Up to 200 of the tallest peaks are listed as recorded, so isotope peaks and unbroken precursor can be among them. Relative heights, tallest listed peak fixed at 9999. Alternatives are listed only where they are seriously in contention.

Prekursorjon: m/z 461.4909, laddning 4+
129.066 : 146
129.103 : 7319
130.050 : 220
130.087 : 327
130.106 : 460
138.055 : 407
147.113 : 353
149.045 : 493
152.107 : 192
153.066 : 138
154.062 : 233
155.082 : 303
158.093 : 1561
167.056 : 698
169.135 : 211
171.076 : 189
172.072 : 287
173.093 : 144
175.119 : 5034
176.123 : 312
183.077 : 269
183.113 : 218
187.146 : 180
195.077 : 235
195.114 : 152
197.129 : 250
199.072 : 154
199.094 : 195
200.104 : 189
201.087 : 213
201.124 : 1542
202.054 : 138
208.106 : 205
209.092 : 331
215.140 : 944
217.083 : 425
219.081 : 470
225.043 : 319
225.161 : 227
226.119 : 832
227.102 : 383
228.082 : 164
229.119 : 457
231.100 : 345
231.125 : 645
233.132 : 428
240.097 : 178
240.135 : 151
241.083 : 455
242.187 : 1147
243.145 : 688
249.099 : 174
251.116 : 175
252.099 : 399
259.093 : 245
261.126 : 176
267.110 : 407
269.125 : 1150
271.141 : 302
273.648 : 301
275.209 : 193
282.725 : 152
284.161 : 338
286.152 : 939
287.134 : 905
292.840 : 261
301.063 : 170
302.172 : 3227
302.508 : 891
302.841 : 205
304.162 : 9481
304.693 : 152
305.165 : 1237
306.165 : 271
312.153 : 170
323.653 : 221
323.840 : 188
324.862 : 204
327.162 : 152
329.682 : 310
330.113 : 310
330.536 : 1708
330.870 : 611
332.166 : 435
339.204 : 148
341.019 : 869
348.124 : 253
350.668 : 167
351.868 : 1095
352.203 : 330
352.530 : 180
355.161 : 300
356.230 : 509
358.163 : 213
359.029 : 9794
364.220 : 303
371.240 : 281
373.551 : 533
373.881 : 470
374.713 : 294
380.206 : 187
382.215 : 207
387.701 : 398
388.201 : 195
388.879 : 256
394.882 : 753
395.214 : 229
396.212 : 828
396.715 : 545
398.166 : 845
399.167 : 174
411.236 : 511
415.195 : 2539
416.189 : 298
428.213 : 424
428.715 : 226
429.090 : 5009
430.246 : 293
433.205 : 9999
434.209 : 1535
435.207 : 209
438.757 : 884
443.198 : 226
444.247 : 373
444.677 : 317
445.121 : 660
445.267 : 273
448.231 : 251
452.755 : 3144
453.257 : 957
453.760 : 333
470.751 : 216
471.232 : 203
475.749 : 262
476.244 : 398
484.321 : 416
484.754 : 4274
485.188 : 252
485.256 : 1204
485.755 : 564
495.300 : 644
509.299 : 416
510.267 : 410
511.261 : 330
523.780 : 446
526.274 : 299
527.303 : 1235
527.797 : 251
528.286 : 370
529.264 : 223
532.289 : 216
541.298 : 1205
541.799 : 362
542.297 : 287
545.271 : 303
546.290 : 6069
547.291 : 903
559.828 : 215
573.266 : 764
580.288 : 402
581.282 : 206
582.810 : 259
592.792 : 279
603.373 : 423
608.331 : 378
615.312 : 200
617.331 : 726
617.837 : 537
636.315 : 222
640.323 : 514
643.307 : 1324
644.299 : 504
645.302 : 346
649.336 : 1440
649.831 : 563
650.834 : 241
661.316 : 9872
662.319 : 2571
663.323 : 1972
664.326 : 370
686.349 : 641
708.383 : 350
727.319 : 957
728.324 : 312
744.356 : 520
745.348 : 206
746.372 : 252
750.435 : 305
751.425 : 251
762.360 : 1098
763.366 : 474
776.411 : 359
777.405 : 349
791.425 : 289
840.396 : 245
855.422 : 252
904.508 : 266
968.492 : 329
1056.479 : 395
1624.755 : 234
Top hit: LKNKHEAM(+15.99)ITDLEER (confidence 0.98)
Mods: oxidation on M8
Calculated mass: 1841.9305 Da
Error: +2.1 ppm
Cleavages seen: 11 of 14
Marked peaks:
158.093,y1-17
173.093,internal EA-28
175.119,y1
176.123,y1 iso1
183.077,internal EA-18
187.146,internal IT-28
197.129,internal IT-18
199.072,internal TD-18
201.087,internal EA
201.124,internal DL-28
215.140,internal IT
217.083,internal TD
219.081,internal AM(+15.99)
225.161,b2-17
229.119,internal DL
231.100,internal EE-28
233.132,internal M(+15.99)I-28
241.083,internal EE-18
242.187,b2
243.145,internal KN
249.099,internal HE-18
259.093,internal EE
261.126,internal M(+15.99)I
267.110,internal HE
273.648,y4^2+
286.152,y2-18
287.134,y2-17
304.162,y2
305.165,y2 iso1
330.113,internal EAM(+15.99)-18
332.166,internal AM(+15.99)I
339.204,b3-17
348.124,internal EAM(+15.99)
356.230,b3
358.163,internal DLE
371.240,internal KNK
380.206,internal NKH
394.882,b10^3+
395.214,b10^3+ iso1
411.236,b7^2+
415.195,y3-18
433.205,y3
434.209,y3 iso1
475.749,b8-18^2+
476.244,b8-17^2+
484.321,b4
484.754,b8^2+
485.256,b8^2+ iso1
485.755,b8^2+ iso2
529.264,y4-17
532.289,b9-18^2+
541.298,b9^2+
541.799,b9^2+ iso1
542.297,b9^2+ iso2
546.290,y4
547.291,y4 iso1
582.810,b10-18^2+
603.373,b5-18
640.323,b11-18^2+
643.307,y5-18
649.336,b11^2+
649.831,b11^2+ iso1
661.316,y5
662.319,y5 iso1
663.323,y5 iso2
664.326,y5 iso3
744.356,y12^2+
762.360,y6
763.366,y6 iso1
904.508,b8-64
968.492,b8

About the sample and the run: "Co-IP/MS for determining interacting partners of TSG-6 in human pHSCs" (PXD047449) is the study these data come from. The sample is from Homo sapiens. Sample details: material: primary hepatic stellate cells; treatment: vehicle (PBS); time: 1 h; extract: anti-His tag co-immunoprecipitation. Peptides were produced with trypsin as the protease. Spectra from Orbitrap Fusion, fragmentation method HCD.